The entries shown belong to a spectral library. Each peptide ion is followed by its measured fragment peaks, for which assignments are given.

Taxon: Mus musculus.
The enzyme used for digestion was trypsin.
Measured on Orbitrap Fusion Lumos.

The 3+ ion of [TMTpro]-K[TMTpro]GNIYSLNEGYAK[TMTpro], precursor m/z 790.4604
110.071 = 112
136.076 = 244 [imm(Y)]
138.055 = 115
149.197 = 184
149.210 = 154
175.119 = 411
230.170 = 999
232.177 = 168
305.215 = 899 [cleaved tag]
314.672 = 126
323.225 = 299
388.289 = 386
406.208 = 168
418.298 = 129
433.274 = 119
440.797 = 149
451.320 = 987 [y(1)]
468.278 = 152
522.357 = 647 [y(2)]
562.355 = 115
579.374 = 208
602.372 = 122
628.335 = 185
664.433 = 115
684.420 = 173 [b(7)-17^2]
699.409 = 154
737.517 = 188 [b(1)]
742.443 = 554 [y(4)]
758.431 = 270
766.406 = 138
782.407 = 126
796.426 = 166
814.972 = 123
815.403 = 179
828.392 = 123
871.486 = 226 [y(5)]
876.510 = 260
908.582 = 707 [b(3)]
985.529 = 171 [y(6)]
993.673 = 444 [a(4)]
1021.668 = 295 [b(4)]
1024.594 = 165
1069.613 = 147
1099.619 = 281
1184.731 = 310 [b(5)]
1246.169 = 111
1253.749 = 157 [b(6)-18]
1271.763 = 499 [b(6)]
1343.781 = 127
1349.707 = 214
1355.720 = 130
1359.737 = 170
1384.844 = 177 [b(7)]
1395.750 = 223
1420.683 = 319
1423.684 = 133
1425.731 = 124
1426.679 = 156
1498.889 = 289 [b(8)]
1516.866 = 663
1580.835 = 999
2193.208 = 138
2210.252 = 157
2215.066 = 136
Certainty: almost certain, 98%

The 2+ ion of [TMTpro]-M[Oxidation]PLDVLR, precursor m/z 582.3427
110.071 = 48
120.080 = 14
158.092 = 12 [y(1)-17]
175.118 = 114 [y(1)]
185.164 = 15
230.169 = 24
232.140 = 13
271.176 = 19 [y(2)-17]
276.215 = 14
288.202 = 10 [y(2)]
305.213 = 16 [cleaved tag]
317.699 = 14
321.209 = 13
323.224 = 61
362.271 = 13
387.271 = 162 [y(3)]
388.250 = 25
418.298 = 13
451.319 = 69
452.249 = 42 [b(1)]
529.320 = 12
551.392 = 12
571.807 = 12
598.303 = 12
602.321 = 12
665.413 = 16
669.392 = 18
695.410 = 10 [y(6)-17]
710.418 = 51
712.434 = 59 [y(6)]
713.416 = 114 [b(4)-64]
777.413 = 43 [b(4)]
802.440 = 16
812.482 = 39 [b(5)-64]
842.477 = 11
870.512 = 10
873.476 = 38
876.481 = 16 [b(5)]
921.511 = 11
925.554 = 16
927.529 = 12
938.541 = 82
942.553 = 87
966.482 = 18
1002.562 = 21
1003.558 = 48
1029.600 = 33
1072.655 = 52
1099.677 = 999
1148.651 = 29
Certainty: highly likely, 95%

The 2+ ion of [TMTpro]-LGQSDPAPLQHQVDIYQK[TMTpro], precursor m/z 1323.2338
110.071 = 24 [imm(H)]
230.170 = 130
233.180 = 55
266.124 = 46 [internal QH]
305.214 = 171 [cleaved tag]
339.202 = 59 [internal PLQ]
388.287 = 49
390.303 = 87 [a(1)]
418.298 = 306 [b(1)]
451.319 = 288 [y(1)]
475.319 = 94 [b(2)]
476.261 = 33 [internal PLQH]
480.219 = 43 [internal HQVD]
492.346 = 28
562.351 = 50 [y(2)-17]
575.382 = 48 [a(3)]
579.378 = 206 [y(2)]
591.252 = 23
603.378 = 150 [b(3)]
604.319 = 55 [internal PLQHQ]
644.351 = 47 [internal PAPLQH]
690.409 = 97 [b(4)]
703.389 = 43 [internal PLQHQV]
742.441 = 302 [y(3)]
772.410 = 70
787.426 = 47 [b(5)-18]
804.433 = 30
805.436 = 999 [b(5)]
818.415 = 98
855.524 = 207 [y(4)]
871.478 = 46
902.488 = 54 [b(6)]
921.015 = 31 [y(13)^2]
931.500 = 53
945.531 = 93 [a(7)]
970.550 = 172 [y(5)]
973.526 = 275 [b(7)]
986.503 = 106
1069.619 = 112 [y(6)]
1071.603 = 27
1099.589 = 55
1155.669 = 26 [a(9)]
1179.645 = 22
1180.654 = 60 [y(7)-17]
1183.664 = 56 [b(9)]
1197.677 = 106 [y(7)]
1222.620 = 24
1262.652 = 35
1311.719 = 76 [b(10)]
1334.738 = 124 [y(8)]
1390.706 = 30
1391.710 = 61
1445.779 = 40 [y(9)-17]
1448.777 = 51 [b(11)]
1466.814 = 22
1576.841 = 36 [b(12)]
1577.843 = 72
1672.931 = 119 [y(11)]
1680.890 = 25
1790.932 = 91 [b(14)]
1825.002 = 50
1841.021 = 92 [y(13)]
1842.025 = 336
1905.021 = 48
Certainty: almost certain, 99%

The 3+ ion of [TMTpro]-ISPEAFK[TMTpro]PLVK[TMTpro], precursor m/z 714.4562
110.071 = 120
120.081 = 70 [imm(F)]
136.075 = 74
149.221 = 55
175.118 = 111
183.149 = 75
230.170 = 459
305.214 = 766 [cleaved tag]
323.224 = 245
385.171 = 62 [internal SPEA]
388.287 = 340
390.302 = 258 [a(1)]
404.282 = 89
418.298 = 752 [b(1)]
432.768 = 61
451.319 = 839 [y(1)]
477.334 = 62 [a(2)]
489.311 = 82
505.330 = 447 [b(2)]
517.365 = 70
527.618 = 56
548.370 = 182
550.387 = 295 [y(2)]
565.364 = 73
601.388 = 65
605.407 = 56
615.324 = 57
663.471 = 94 [y(3)]
669.913 = 70
670.949 = 54
731.425 = 216 [b(4)]
742.513 = 90 [y(4)-18]
760.523 = 999 [y(4)]
796.991 = 144
802.463 = 175 [b(5)]
819.018 = 128 [y(9)^2]
862.532 = 104 [y(10)^2]
877.511 = 120 [internal PEAFK[TMTpro]]
919.576 = 98
921.532 = 64 [a(6)]
949.527 = 171 [b(6)]
964.538 = 161
990.617 = 62
1037.708 = 79
1192.825 = 116 [y(5)]
1221.694 = 122
1268.656 = 57
1273.782 = 58
1353.834 = 85 [a(7)]
1381.831 = 401 [b(7)]
1427.898 = 340
1428.720 = 74
1534.938 = 56
1535.915 = 54
1564.951 = 68
1568.933 = 87
1570.935 = 59
1638.027 = 262
1692.042 = 110
1725.063 = 216
1803.060 = 57
1820.072 = 89
1913.195 = 92
1981.211 = 237
Certainty: almost certain, 99%